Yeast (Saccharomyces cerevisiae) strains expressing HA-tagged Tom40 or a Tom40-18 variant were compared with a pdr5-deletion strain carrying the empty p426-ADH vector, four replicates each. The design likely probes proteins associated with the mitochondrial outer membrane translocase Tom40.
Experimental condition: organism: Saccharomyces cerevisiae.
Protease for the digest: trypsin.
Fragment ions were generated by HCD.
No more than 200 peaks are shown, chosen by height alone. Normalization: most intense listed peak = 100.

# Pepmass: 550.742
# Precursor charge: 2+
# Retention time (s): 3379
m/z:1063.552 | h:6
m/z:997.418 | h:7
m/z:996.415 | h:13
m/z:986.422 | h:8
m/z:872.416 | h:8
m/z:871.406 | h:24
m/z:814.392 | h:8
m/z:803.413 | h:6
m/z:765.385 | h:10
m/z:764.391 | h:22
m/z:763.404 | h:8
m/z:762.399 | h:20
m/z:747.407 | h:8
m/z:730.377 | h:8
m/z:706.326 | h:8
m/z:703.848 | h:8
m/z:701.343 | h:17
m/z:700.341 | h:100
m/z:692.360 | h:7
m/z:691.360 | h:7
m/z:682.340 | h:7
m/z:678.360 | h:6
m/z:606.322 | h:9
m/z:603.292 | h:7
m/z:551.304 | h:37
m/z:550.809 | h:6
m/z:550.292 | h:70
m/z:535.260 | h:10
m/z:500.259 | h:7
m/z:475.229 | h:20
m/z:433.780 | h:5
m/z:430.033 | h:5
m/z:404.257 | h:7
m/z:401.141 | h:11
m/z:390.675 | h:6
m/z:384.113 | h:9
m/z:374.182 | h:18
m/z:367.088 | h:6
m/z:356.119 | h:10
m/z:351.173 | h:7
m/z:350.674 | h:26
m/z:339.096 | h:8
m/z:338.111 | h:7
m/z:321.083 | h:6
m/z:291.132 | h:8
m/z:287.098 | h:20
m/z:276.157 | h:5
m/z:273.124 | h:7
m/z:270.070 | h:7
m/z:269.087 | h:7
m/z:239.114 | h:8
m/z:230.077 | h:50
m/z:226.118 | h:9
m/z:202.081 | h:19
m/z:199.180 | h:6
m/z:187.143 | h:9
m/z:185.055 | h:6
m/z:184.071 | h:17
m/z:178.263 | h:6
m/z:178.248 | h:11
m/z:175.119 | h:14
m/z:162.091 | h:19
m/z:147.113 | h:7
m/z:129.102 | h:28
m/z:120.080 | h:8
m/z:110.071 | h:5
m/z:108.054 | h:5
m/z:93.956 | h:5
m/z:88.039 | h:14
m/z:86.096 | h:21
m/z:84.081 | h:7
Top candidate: NDGNPQTHAF
Reliability: firm
Calculated monoisotopic mass: 1099.4683 Da; Share of listed intensity explained: 43%; Backbone bonds with an ion: 6 of 9; Neutral mass: 1099.469 Da; Peptide ends: one end was not made by the enzyme; Stretches of unproven order: N1-D2, H8-F10
Fragment annotation: 374.182 y3, 475.229 y4, 603.292 y5, 700.341 y6, 350.674 y6++, 871.406 y8, 230.077 b2, 287.098 b3, 401.141 b4, 269.087 b3-H2O, 270.070 b3-NH3, 384.113 b4-NH3, 202.081 a2, 226.118 internal-PQ, 239.114 internal-TH, 535.260 internal-PQTHA, 88.039 Imm-D, 110.071 Imm-H, 120.080 Imm-F, 351.173 y6++ 13C, 701.343 y6 13C, 872.416 y8 13C